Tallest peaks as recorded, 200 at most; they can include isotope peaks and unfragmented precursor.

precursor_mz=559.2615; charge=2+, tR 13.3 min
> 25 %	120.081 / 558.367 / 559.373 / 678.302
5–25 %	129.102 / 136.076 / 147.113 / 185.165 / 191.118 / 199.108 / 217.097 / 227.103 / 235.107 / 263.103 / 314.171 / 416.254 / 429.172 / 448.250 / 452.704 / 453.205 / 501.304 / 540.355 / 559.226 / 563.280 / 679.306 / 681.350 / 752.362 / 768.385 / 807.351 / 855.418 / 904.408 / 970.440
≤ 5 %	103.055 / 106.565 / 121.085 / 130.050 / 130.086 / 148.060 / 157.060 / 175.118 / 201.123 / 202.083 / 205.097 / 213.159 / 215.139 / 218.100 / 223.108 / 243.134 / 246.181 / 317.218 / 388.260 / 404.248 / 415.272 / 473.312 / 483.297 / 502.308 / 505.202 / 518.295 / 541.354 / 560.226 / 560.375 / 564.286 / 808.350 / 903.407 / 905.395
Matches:
1. FDSSYNSAVK (firm)
Modifications: none
Chemical formula: C49H72N12O18
Error: -0.3 ppm
Intensity explained: 36%
Bonds covered: 9 of 9
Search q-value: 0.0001
Source protein: GPI anchored protein, putative (AFUA_4G09600, Q4WPK6)
Residues: 233-242
Neutral mass: 1116.508 Da
Peptide ends: one end was not made by the enzyme
Order taken from the database: none
Interpreted peaks:
- y1, 147.113
- y2, 246.181
- y3, 317.218
- y4, 404.248
- y5, 518.295
- y6, 681.350
- y7, 768.385
- y8, 855.418
- y9, 970.440
- b2, 263.103
- y1-H2O, 129.102
- y1-NH3, 130.086
- a2, 235.107
- internal NS, 202.083
- imm. F, 120.081
- imm. Y, 136.076
- imm. F isotope, 121.085

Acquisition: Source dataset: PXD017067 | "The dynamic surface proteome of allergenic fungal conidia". The study profiles surface-exposed and secreted proteins of allergenic fungal conidia by trypsin shaving, comparing the Aspergillus fumigatus surface proteome across growth temperatures and germination stages, and extends the comparison to Alternaria alternata, Penicillium rubens and Cladosporium herbarum. Protein cleavage by trypsin. Source instrument: Q Exactive.